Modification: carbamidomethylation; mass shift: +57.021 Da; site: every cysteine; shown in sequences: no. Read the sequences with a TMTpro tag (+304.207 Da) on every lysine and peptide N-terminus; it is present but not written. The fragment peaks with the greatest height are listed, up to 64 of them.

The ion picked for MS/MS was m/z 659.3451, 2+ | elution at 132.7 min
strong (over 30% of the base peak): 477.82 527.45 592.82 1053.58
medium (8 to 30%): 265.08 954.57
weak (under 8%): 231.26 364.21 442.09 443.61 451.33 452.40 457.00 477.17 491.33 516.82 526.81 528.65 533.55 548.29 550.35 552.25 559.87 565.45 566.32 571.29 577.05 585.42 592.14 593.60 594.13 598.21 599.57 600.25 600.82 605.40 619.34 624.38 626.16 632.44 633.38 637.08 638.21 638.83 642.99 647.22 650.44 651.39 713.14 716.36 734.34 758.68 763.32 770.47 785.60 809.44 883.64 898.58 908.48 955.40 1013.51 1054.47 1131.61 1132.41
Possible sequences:
1. FFGNLAVMD 0.99
Modified residues: only the fixed ones
Formula: C55[13C]7H93N11[15N]2O16S
Error: -0.2 ppm
Share of listed intensity explained: 29%
Bonds covered: 5 of 8
From protein: 26S proteasome non-ATPase regulatory subunit 5 (Psmd5, Q8BJY1)
Protein positions: 276-284
Species: Mus musculus
Residues the ladder does not order: F1-F2, G3-N4, M8-D9
Ions assigned: 265.08 -> y2, 364.21 -> y3, 548.29 -> y5, 599.57 -> b2, 883.64 -> b5, 954.57 -> b6, 1053.58 -> b7, 650.44 -> prec-H2O++, 955.40 -> b6 isotope, 1054.47 -> b7 isotope

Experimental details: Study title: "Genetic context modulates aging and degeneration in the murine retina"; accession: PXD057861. Source organism: Mus musculus. Proteomics part of a multi-omics study of retinal aging across nine genetically diverse mouse strains (C57BL/6J, 129S1/SvImJ, NZO/HlLtJ, WSB/EiJ, CAST/EiJ, PWK/PhJ, NOD/ShiLtJ, A/J, BALB/cJ) at 4, 12 and 18+ months in both sexes. Retinal samples were randomized into TMTpro 16-plex multiplexes with a pooled carrier channel, so each run mixes strains and ages. Recorded for this sample: material: retina; mixed conditions: nine mouse strains at 4, 12 and 18 months, both sexes, plus pooled carrier channel. For digestion, trypsin was used. Run on Orbitrap Eclipse, fragmented with CID. Low-resolution MS/MS; allow 0.5 m/z on fragment masses.